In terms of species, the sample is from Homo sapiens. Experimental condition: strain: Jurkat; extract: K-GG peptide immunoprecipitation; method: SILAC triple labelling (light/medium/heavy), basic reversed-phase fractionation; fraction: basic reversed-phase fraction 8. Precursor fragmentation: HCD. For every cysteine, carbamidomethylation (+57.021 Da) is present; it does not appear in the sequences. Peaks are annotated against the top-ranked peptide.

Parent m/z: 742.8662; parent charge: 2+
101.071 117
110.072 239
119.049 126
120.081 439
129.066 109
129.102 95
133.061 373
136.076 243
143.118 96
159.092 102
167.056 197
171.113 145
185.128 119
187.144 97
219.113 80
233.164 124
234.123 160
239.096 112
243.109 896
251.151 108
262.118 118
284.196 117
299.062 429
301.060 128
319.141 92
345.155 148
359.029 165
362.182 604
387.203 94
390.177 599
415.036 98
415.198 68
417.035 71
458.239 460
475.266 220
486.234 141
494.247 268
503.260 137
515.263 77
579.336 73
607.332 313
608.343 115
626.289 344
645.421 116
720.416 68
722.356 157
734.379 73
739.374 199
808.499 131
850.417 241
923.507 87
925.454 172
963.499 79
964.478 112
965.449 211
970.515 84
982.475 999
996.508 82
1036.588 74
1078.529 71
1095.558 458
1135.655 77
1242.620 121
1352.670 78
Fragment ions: 101.07 a2, 110.07 immonium H, 120.08 immonium F, 129.07 b2, 133.06 y1, 143.12 int. IG-CO, 159.09 immonium W, 171.11 int. IG, 234.12 int. NF-CO, 243.11 b3, 251.15 int. LH, 262.12 int. NF, 319.14 int. GNF, 362.18 a4, 390.18 b4, 475.27 a5, 486.23 b5-NH3, 494.25 int. GWLH, 503.26 b5, 626.29 y6, 739.37 y7, 925.45 y8, 965.45 y9-NH3, 982.48 y9, 996.51 b9, 1078.53 y10-NH3, 1095.56 y10, 1242.62 y11, 1352.67 b13
Peptide: AGNFIGWLHIDGAN
P(correct): 0.99
Could also be: n/a
Mods: none
Elemental formula: C68H97N19O19
Calculated mass: 1483.7208 Da
Matched intensity: 61%
Backbone bonds with an ion: 9 of 13
Protein: Staphylococcal nuclease domain-containing protein 1 (SND1, Q7KZF4)
Taxon: Homo sapiens